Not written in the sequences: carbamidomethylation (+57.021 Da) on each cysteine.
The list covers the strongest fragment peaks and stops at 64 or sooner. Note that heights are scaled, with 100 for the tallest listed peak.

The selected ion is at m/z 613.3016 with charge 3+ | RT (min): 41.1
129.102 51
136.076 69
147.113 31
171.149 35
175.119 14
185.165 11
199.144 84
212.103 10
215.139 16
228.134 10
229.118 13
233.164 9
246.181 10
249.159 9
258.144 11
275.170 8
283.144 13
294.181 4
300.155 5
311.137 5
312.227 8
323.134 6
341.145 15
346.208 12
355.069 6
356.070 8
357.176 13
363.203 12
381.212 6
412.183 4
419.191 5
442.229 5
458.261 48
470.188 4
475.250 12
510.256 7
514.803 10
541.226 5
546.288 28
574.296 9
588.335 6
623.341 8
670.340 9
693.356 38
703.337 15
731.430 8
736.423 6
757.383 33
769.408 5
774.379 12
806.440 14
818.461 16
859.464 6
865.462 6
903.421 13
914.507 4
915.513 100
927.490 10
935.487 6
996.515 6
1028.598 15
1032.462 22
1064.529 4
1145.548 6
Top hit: KAYPNEAEELFAEAQK (prob. 0.99)
Calculated mass: 1836.8894 Da; Bond coverage: 12 of 15; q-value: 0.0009; Observed mass: 1836.883 Da; Order not shown by the fragments: K1-Y3, P4-N5
Annotated peaks:
* 147.113 = y1
* 275.170 = y2
* 346.208 = y3
* 475.250 = y4
* 546.288 = y5
* 693.356 = y6
* 806.440 = y7
* 935.487 = y8
* 1064.529 = y9
* 363.203 = b3
* 574.296 = b5
* 703.337 = b6
* 774.379 = b7
* 903.421 = b8
* 1032.462 = b9
* 1145.548 = b10
* 129.102 = y1-H2O
* 258.144 = y2-NH3
* 323.134 = internal PNE-H2O
* 341.145 = internal PNE
* 412.183 = internal PNEA
* 419.191 = internal FAEA
* 541.226 = internal PNEAE
* 136.076 = Y immonium

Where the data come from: For digestion, trypsin was used. The measurements were made on Q Exactive HF.